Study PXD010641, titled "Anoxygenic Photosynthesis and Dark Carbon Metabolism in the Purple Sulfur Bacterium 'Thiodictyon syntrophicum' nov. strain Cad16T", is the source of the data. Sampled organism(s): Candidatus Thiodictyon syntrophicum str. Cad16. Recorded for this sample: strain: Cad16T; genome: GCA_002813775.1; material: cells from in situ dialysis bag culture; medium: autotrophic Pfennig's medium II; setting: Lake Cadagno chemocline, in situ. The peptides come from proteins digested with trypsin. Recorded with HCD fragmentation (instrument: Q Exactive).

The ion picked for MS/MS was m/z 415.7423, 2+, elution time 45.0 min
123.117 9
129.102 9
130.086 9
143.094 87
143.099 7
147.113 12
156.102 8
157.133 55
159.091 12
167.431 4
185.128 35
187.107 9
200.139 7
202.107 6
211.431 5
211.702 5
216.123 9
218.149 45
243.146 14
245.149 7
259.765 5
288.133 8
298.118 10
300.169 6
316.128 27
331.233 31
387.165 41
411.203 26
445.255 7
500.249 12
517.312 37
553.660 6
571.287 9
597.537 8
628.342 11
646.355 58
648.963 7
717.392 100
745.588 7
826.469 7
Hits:
- LAEWLAK [99%]
Modifications: none; Elemental formula: C40H63N9O10; Calculated monoisotopic mass: 829.4698 Da; Precursor mass error: +0.3 ppm; Bond coverage: 6 of 6; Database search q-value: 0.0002; Organism: Candidatus Thiodictyon; Residues the ladder does not order: none
Assignments: 129.10 (y1-H2O), 130.09 (y1-NH3), 147.11 (y1), 157.13 (a2), 159.09 (imm. W), 185.13 (b2), 200.14 (y2-H2O), 218.15 (y2), 288.13 (int EW-CO), 298.12 (int EW-H2O), 300.17 (int WL), 316.13 (int EW), 331.23 (y3), 387.17 (int AEW), 500.25 (b4), 517.31 (y4), 628.34 (y5-H2O), 646.36 (y5), 717.39 (y6)